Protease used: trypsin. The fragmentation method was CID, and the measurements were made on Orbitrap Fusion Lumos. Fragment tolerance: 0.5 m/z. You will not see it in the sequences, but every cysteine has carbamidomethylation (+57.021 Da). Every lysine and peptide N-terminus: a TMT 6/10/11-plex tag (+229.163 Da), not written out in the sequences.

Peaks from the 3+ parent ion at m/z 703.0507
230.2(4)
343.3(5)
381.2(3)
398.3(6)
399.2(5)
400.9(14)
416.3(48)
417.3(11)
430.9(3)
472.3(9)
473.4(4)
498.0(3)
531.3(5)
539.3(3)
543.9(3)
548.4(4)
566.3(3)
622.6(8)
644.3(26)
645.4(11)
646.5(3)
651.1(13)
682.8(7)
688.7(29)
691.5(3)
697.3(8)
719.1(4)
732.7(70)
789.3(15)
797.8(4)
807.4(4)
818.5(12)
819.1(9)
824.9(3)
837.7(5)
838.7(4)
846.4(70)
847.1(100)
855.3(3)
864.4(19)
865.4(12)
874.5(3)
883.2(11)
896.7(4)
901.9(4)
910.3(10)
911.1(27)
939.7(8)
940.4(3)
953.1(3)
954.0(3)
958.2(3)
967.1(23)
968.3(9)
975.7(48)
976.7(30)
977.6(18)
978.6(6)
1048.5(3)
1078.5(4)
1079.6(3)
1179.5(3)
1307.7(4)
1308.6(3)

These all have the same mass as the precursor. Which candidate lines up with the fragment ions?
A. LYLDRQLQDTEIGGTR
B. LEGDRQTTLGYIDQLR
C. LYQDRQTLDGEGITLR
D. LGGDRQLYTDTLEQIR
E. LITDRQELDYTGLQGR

B (LEGDRQTTLGYIDQLR). Matched b and y ions by option: 5 for A, 22 for B, 6 for C, 8 for D and 6 for E.

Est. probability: 0.99
Peak labels: b13 2+ 846.4; y12 2+ or b11 2+ 732.7; y3 416.3; y5 or b4 644.3; b15 2+ 967.1; y7 864.4; b12 2+ 789.3; b5 2+ 400.9; b10 2+ 651.1; y14 2+ 818.5; y7 isotope 865.4; y15 2+ 883.2; y3 isotope 417.3; b14 2+ 910.3; b2 472.3; b9 2+ 622.6; prec-H2O 3+ 697.3; y3-H2O 398.3; y4 531.3; b1 343.3; y6 807.4; y11 1307.7; y9 1078.5; y10 1179.5; y11 isotope 1308.6